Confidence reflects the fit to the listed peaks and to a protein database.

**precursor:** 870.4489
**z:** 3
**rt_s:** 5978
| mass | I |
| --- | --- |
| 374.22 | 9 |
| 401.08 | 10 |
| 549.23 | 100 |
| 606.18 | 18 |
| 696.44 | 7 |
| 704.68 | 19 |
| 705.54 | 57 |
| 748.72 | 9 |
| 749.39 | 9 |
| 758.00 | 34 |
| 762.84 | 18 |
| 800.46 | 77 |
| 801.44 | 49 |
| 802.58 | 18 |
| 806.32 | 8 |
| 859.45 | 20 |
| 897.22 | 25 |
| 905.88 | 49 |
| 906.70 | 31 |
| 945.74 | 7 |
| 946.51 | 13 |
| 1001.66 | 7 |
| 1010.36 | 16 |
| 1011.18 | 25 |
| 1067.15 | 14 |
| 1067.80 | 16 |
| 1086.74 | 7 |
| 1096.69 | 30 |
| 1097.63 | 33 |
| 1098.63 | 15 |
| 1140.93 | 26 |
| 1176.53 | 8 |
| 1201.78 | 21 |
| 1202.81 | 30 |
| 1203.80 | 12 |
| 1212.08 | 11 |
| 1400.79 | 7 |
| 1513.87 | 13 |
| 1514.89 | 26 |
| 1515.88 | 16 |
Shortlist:
1) TSAAFLERPLDPTNPQAPLTDAQR, 90%
Elemental formula: C113H181N33O38
Theoretical neutral mass: 2608.3245 Da
Mass error: +0.1 ppm
Bonds covered: 8 of 23
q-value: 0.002
Source protein: L-type lectin-like domain-containing protein (PAPYR_3401, A0ABQ8URN2)
Position in protein: 312-335
Protein's organism: Paratrimastix pyriformis
Residues whose order the peaks leave open: T1-L6, E7-L10, P12-T13, Q16-A17, P18-D21, A22-R24
Ions assigned: 374.22 [y3 +AQR], 800.46 [y7], 401.08 [y7^2], 1096.69 [y10 +PQA], 549.23 [y10^2], 606.18 [y11^2 +N], 762.84 [y14^2 +DPT], 1010.36 [y18^2], 1086.74 [b10], 1201.78 [b11 +D], 1513.87 [b14 +PTN], 806.32 [b15^2 +P], 905.88 [b17^2 +QA], 859.45 [b8-17], 748.72 [b14-18^2], 801.44 [y7+i]

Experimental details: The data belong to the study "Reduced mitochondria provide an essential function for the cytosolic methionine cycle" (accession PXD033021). The material is from Paratrimastix pyriformis. Conditions of this sample: material: cells; tmt channels: differential centrifugation subcellular fractions (LOPIT). Protease used: trypsin. Instrument and fragmentation method: Orbitrap Fusion, CID. Fragment m/z values are accurate only to about 0.5.